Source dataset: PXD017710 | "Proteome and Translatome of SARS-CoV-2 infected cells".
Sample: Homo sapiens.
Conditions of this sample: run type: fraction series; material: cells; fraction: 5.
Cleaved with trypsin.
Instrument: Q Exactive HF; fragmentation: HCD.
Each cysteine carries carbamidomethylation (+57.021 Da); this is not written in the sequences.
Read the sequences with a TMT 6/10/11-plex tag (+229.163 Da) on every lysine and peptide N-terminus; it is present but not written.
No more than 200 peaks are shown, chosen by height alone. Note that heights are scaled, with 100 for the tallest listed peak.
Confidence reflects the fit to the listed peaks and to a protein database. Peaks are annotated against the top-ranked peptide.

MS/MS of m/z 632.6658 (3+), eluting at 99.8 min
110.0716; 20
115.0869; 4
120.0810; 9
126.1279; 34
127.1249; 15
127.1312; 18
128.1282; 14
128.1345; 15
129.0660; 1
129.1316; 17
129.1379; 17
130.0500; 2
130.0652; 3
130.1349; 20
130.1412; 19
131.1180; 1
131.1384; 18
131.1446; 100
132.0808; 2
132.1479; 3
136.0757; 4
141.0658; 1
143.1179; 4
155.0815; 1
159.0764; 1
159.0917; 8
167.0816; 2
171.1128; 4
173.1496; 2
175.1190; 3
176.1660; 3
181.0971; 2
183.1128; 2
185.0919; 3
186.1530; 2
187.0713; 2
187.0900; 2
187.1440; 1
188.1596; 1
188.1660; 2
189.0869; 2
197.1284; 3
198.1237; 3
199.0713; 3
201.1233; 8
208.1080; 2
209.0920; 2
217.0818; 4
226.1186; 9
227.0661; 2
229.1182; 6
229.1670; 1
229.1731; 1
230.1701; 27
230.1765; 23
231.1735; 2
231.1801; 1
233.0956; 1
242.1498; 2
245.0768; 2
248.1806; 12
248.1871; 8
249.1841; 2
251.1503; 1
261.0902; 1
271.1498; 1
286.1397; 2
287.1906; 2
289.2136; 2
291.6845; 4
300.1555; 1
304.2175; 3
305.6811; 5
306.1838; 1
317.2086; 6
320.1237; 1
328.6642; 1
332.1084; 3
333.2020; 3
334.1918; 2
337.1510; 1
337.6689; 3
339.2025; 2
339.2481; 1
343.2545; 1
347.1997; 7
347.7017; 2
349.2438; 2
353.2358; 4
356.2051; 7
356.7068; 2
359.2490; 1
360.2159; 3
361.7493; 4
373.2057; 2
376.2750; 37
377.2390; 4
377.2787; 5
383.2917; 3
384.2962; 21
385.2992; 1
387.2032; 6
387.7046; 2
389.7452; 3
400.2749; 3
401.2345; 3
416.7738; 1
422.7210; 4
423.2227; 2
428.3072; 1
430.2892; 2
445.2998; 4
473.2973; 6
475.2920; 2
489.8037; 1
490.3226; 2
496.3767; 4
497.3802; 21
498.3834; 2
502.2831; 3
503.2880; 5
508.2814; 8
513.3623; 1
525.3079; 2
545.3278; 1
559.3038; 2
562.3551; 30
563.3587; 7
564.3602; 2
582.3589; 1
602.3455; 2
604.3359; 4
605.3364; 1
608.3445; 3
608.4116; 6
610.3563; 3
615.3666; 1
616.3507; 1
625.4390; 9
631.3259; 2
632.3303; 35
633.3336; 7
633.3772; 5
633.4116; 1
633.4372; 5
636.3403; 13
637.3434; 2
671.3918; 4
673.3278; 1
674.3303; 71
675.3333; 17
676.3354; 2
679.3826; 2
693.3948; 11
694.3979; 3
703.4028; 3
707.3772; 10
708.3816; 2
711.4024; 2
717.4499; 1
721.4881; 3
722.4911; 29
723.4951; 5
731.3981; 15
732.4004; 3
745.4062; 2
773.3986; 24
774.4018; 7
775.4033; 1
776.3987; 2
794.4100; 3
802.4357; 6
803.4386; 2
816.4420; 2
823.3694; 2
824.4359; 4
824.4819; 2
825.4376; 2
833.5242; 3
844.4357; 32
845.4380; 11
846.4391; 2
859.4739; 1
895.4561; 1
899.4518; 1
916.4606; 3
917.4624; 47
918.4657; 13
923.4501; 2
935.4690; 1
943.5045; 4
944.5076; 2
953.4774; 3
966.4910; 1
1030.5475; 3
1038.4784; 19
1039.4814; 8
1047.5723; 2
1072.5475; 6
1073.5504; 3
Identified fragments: reporter = 126.13, reporter = 127.12, reporter = 127.13, reporter = 128.13, reporter = 128.13, reporter = 129.13, reporter = 129.14, reporter = 130.13, reporter = 130.14, reporter = 131.14, reporter = 131.14, reporter iso1 = 132.15, imm W = 159.09, intact tag = 230.17, intact tag iso1 = 231.17, internal DVA = 286.14, b1 = 287.19, internal AVE = 300.16, y3^2+ = 347.20, y3^2+ iso1 = 347.70, y1-17 = 359.25, y1 = 376.28, y1 iso1 = 377.28, b2 = 401.23, b3 = 502.28, y2-17 = 545.33, b4 = 559.30, y2 = 562.36, y2 iso1 = 563.36, y2 iso2 = 564.36, b5 = 674.33, b5 iso1 = 675.33, b5 iso2 = 676.34, y3 = 693.39, y3 iso1 = 694.40, a6 = 745.41, b6 = 773.40, b6 iso1 = 774.40, b6 iso2 = 775.40, a7 = 816.44, y4 = 824.44, y4 iso1 = 825.44, b7 = 844.44, b7 iso1 = 845.44, b7 iso2 = 846.44, y5-18 = 935.47, b8 = 943.50, b8 iso1 = 944.51, y5 = 953.48, b9 = 1072.55, b9 iso1 = 1073.55
Possible identities:
1) GNTGDVAVEMMWK: confident, 99%
Modifications: only the fixed ones | Formula: C77[13C]8H136N18[15N]2O24S2 | Calculated mass: 1894.9687 Da | Share of listed intensity explained: 49% | Backbone bonds with an ion: 12 of 12 | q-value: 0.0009 | Stretches of unproven order: none